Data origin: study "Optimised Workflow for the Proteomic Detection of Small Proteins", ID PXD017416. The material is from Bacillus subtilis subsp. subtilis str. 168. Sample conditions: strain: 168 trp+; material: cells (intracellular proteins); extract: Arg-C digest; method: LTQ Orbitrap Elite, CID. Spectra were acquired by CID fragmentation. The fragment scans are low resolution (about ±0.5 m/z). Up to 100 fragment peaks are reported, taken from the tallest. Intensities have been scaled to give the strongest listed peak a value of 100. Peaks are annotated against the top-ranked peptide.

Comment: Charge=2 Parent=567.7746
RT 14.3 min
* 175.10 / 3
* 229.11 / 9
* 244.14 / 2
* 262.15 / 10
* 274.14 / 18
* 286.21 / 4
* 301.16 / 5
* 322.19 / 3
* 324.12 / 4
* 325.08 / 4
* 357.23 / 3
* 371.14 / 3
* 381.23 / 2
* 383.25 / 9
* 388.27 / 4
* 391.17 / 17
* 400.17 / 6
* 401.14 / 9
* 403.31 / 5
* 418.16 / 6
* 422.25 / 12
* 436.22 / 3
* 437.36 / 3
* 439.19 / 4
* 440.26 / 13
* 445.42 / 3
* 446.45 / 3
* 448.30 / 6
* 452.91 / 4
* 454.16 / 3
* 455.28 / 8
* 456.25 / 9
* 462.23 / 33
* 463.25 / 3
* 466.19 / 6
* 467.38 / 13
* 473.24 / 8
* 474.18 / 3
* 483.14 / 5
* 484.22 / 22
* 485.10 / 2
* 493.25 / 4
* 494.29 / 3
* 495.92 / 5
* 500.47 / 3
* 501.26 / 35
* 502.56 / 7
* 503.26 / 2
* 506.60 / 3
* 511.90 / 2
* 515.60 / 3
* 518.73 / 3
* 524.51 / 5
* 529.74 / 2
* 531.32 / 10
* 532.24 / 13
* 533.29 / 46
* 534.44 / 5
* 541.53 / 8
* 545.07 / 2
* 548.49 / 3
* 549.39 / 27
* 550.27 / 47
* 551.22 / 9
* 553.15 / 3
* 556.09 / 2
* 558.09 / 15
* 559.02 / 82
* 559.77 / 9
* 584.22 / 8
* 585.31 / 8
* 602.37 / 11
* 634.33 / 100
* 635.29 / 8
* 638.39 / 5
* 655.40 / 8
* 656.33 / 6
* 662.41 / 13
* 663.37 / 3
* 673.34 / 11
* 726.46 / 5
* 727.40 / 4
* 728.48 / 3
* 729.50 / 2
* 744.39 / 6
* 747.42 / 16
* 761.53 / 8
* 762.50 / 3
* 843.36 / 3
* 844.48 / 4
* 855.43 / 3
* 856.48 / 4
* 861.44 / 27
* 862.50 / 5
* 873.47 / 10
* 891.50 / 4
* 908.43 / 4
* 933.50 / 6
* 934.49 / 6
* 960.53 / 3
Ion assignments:
175.10	y1 +R
262.15	y2 +S
391.17	y3 +E
462.23	y4 +A
533.29	y5 +A
634.33	y6 +T
747.42	y7 +L
861.44	y8 +N
274.14	b3 +SGE
501.26	b5 +NL
602.37	b6 +T
673.34	b7 +A
744.39	b8 +A
873.47	b9 +E
960.53	b10 +S
244.14	y2-H2O
422.25	y8-H2O++
371.14	b4-NH3
484.22	b5-NH3
585.31	b6-NH3
655.40	b7-H2O
726.46	b8-H2O
855.43	b9-H2O
856.48	b9-NH3
559.02	precursor-H2O++
463.25	y4 isotope
485.10	b5-NH3 isotope
534.44	y5 isotope
635.29	y6 isotope
862.50	y8 isotope
Top hit: SGENLTAAESR (99%)
Mods: none
Intensity explained: 54%
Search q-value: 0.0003
Protein: Flagellin (hag, P02968)
Residues: 252-262
Precursor neutral mass: 1133.535 Da
Termini: one end was not made by the enzyme